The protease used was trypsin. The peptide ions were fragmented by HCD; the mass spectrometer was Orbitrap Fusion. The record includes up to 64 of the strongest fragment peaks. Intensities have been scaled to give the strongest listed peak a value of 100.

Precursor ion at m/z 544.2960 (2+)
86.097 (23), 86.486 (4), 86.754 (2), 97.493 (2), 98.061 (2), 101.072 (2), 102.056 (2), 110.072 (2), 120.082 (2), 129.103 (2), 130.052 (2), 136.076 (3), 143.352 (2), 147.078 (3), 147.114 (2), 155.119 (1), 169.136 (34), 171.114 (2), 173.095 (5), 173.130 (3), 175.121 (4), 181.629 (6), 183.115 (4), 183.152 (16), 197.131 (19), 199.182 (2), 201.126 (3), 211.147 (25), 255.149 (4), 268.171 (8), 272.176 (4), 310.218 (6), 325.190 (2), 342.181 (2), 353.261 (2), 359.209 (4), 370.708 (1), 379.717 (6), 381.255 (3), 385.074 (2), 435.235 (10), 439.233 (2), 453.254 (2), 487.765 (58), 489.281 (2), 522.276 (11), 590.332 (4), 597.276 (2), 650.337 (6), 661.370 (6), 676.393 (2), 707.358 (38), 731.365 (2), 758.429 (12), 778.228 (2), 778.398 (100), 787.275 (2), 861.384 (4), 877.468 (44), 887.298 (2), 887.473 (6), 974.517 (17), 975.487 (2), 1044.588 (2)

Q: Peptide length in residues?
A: Length: 10 residues.

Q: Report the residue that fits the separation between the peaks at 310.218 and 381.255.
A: It works out to 71.037, which fits alanine (A) (residue mass 71.037).

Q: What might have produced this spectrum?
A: LPVAGQYSPR (prob. 99%)

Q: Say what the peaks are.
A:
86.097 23 L/I immonium
86.486 4 unassigned
86.754 2 unassigned
97.493 2 unassigned
98.061 2 unassigned
101.072 2 Q immonium
102.056 2 unassigned
110.072 2 unassigned
120.082 2 unassigned
129.103 2 unassigned
130.052 2 unassigned
136.076 3 Y immonium
143.352 2 unassigned
147.078 3 unassigned
147.114 2 unassigned
155.119 1 unassigned
169.136 34 int PV-CO
171.114 2 int VA
173.095 5 unassigned
173.130 3 unassigned
175.121 4 y1
181.629 6 unassigned
183.115 4 unassigned
183.152 16 a2
197.131 19 int PV
199.182 2 unassigned
201.126 3 unassigned
211.147 25 b2
255.149 4 y2-NH3
268.171 8 int PVA
272.176 4 y2
310.218 6 b3
325.190 2 int PVAG
342.181 2 y3-NH3
353.261 2 a4
359.209 4 y3
370.708 1 unassigned
379.717 6 unassigned
381.255 3 b4
385.074 2 unassigned
435.235 10 unassigned
439.233 2 y8++
453.254 2 int PVAGQ
487.765 58 y9++
489.281 2 unassigned
522.276 11 y4
590.332 4 unassigned
597.276 2 unassigned
650.337 6 y5
661.370 6 unassigned
676.393 2 unassigned
707.358 38 y6
731.365 2 unassigned
758.429 12 unassigned
778.228 2 unassigned
778.398 100 y7
787.275 2 unassigned
861.384 4 unassigned
877.468 44 y8
887.298 2 unassigned
887.473 6 unassigned
974.517 17 y9
975.487 2 unassigned
1044.588 2 unassigned

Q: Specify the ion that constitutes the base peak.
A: The m/z 778.398 peak is y7, meaning the last 7 residues (AGQYSPR), charge 1+.